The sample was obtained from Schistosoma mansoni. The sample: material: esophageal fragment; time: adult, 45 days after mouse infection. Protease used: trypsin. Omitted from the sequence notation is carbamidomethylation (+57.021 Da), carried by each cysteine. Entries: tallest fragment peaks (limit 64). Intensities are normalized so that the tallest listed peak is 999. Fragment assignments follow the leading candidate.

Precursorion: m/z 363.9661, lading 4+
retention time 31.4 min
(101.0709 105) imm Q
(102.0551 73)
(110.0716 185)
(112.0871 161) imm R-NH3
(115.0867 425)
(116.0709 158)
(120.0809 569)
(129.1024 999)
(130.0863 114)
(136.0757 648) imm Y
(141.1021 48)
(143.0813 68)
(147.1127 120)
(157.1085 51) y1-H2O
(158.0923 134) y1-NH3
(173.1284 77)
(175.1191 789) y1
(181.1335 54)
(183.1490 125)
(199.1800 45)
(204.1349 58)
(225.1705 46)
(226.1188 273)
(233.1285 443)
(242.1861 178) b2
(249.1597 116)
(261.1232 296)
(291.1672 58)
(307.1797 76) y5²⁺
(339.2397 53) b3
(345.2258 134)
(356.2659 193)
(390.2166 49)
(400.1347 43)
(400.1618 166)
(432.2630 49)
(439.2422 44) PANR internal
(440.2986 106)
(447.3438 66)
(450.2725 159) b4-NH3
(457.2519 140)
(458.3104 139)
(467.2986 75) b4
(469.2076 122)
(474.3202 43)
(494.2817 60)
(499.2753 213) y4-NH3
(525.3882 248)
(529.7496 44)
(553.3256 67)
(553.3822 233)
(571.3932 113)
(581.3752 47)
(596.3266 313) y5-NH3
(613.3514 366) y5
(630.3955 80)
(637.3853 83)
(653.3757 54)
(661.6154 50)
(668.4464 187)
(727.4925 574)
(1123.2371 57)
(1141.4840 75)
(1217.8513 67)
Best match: KLPQPYLPANRR - very likely, 90%
Formula: C66H109N21O16; Calculated monoisotopic mass: 1451.8361 Da; Intensity explained: 31%; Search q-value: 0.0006; Neutral mass: 1451.835 Da; Residues the ladder does not order: K1-L2, P5-L7, P8-R11